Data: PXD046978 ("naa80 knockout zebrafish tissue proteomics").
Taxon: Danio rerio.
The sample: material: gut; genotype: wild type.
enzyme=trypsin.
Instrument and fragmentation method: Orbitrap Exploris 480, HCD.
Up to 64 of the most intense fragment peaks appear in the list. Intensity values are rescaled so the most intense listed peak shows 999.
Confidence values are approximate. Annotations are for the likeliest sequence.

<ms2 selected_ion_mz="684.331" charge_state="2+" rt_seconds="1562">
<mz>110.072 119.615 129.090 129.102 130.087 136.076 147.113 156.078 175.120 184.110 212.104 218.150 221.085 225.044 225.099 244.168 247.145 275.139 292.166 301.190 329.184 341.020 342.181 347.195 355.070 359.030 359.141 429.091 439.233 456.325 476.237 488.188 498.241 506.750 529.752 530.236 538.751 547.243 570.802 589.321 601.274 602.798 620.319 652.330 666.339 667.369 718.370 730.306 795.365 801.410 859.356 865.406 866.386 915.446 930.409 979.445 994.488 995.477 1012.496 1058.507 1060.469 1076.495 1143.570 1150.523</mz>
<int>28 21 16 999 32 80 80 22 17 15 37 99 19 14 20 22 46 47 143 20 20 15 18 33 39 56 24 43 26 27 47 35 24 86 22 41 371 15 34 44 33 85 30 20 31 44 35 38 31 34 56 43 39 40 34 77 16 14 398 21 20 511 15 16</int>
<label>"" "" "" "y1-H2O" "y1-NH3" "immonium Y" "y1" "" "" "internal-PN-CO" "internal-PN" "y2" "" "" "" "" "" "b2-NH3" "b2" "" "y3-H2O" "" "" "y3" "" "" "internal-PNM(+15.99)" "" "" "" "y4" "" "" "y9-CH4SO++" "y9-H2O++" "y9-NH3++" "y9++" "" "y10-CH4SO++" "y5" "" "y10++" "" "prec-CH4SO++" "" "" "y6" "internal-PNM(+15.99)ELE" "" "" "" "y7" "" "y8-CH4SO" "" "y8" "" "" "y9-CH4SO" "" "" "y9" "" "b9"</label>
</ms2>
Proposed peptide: YKPNM(+15.99)ELEEAK
Confidence: 99%
PTMs: oxidation on M5; Theoretical neutral mass: 1366.6439 Da; Explained intensity: 79%; Bonds covered: 10 of 10; Measured neutral mass: 1366.647 Da; Order taken from the database: none